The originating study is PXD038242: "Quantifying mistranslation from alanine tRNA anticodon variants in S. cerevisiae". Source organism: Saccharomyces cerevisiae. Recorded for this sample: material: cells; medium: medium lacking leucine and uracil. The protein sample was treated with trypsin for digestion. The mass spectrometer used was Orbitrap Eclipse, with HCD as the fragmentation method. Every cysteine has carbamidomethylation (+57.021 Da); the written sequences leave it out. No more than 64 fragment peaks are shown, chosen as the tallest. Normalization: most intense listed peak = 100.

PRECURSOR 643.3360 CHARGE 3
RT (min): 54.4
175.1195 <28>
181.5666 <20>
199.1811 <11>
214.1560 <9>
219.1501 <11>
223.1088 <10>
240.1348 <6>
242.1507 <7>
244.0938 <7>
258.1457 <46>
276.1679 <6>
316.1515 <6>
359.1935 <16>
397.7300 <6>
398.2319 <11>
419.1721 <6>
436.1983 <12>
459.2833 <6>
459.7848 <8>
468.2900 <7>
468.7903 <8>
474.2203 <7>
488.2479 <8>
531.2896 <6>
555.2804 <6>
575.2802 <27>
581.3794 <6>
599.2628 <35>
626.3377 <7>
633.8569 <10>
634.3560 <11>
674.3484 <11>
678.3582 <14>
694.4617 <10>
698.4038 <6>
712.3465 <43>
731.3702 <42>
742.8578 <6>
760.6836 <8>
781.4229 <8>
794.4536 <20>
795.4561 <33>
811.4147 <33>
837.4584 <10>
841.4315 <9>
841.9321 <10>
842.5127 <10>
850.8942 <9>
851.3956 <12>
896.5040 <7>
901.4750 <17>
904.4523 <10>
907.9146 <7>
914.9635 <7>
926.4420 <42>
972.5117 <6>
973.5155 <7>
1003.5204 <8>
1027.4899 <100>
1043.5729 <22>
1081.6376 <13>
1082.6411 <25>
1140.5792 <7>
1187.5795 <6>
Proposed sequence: VFEELK(ac)HVNSELATNR - high
Mods: acetylation on K6
Elemental formula: C84H134N24O28
Calculated monoisotopic mass: 1926.9799 Da
Precursor mass error: +3.2 ppm
Backbone bonds with an ion: 6 of 15
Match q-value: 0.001
From protein: Probable serine/threonine-protein kinase KKQ8 (KKQ8, P36004)
Protein positions: 670-685
Precursor neutral mass: 1926.986 Da
Residues the ladder does not order: E3-K6, N9-N15
Marked peaks: y_1 at 175.1195; y_8 at 904.4523; y_9 at 1003.5204; y_10 at 1140.5792; y_14++ at 841.4315; y_15++ at 914.9635; b_14-H2O++ at 811.4147; a_2 at 219.1501; y_14++ iso1 at 841.9321